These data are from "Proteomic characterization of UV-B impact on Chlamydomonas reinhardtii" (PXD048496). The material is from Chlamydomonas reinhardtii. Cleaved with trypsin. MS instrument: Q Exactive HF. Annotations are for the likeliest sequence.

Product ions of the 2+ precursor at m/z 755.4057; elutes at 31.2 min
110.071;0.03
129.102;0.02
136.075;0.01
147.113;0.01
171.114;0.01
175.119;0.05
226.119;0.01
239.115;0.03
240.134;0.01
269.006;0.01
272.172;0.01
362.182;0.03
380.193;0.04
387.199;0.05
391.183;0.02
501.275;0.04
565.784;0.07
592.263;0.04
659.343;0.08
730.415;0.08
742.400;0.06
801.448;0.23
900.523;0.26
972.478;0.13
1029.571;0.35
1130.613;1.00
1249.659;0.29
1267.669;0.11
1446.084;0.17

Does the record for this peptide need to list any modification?
No.

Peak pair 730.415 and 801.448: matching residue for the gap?
The residue matching the gap of 71.033 is alanine (A), residue mass 71.037.

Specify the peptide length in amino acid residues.
The peptide has 14 residues.

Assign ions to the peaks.
175.119 → y1 +R
730.415 → y7
801.448 → y8 +A
900.523 → y9 +V
1029.571 → y10 +E
1130.613 → y11 +T
1267.669 → y12 +H
380.193 → b3 +EIH
1249.659 → y12-H2O
362.182 → b3-H2O
592.263 → b5-H2O
659.343 → b13-H2O++
171.114 → internal-VA
239.115 → internal-HT
110.071 → imm(H)

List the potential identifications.
#1 EIHTEVANVASALR 0.99

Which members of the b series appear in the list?
b3.